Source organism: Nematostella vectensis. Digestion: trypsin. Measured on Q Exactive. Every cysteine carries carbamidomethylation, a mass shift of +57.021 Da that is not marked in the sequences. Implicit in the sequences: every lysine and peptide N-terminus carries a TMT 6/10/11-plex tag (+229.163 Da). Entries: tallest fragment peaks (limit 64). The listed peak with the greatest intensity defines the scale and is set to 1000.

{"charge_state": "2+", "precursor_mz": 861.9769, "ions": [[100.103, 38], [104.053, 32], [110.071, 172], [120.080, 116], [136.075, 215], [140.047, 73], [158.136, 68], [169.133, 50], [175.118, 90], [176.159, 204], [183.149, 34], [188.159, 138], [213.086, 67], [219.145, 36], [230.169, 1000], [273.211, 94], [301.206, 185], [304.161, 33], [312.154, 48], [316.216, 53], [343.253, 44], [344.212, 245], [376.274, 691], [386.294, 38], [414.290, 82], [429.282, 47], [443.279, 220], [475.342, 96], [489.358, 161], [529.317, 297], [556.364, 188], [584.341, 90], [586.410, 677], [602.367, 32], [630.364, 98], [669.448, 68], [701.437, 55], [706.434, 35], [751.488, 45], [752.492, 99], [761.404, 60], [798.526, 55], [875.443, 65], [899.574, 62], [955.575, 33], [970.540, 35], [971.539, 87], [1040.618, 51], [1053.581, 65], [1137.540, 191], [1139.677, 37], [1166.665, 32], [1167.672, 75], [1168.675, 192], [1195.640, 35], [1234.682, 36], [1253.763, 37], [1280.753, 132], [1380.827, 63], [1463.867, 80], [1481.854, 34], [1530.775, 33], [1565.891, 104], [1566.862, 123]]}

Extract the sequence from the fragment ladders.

The precursor ion at m/z 861.9769 carries charge 2+, so its neutral mass is 1721.939 Da.

The y series is read from the C-terminus and starts from water plus a proton (19.018):
y1 376.274: +357.256 = K(+229.16)
y2 489.358: +113.084 = L/I
y3 586.410: +97.052 = P
y4 701.437: +115.027 = D
What is left from the last y ion to MH+: 1021.51 = a gap that this step does not resolve

Starting from a proton (1.007), the b series reads from the N-terminus:
b1 301.206: +300.199 = A with the terminal +229.16
b2 414.290: +113.084 = L/I
b3 529.317: +115.027 = D
b4 630.364: +101.047 = T
b5 761.404: +131.040 = M
b6 875.443: +114.039 = N
b8 1137.540: +262.097 = a gap consistent with D + F, or M + M
From the last b ion to the whole peptide (MH+ - H2O): 567.40 = a gap that this step does not resolve

The complement of y 701.437 lies 147.07 from b 875.443: F

The matched peptide reads ALDTMNFDPIK and has a calculated mass of 1721.943 Da. Caveat: nothing in these steps tells L from I.

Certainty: secure
Assigned peaks: 104.05: imm(M); 120.08: imm(F); 230.17: whole tag; 273.21: a1; 301.21: b1; 376.27: y1; 386.29: a2; 414.29: b2; 489.36: y2; 529.32: b3; 586.41: y3; 602.37: a4; 630.36: b4; 701.44: y4; 761.40: b5; 875.44: b6; 1137.54: b8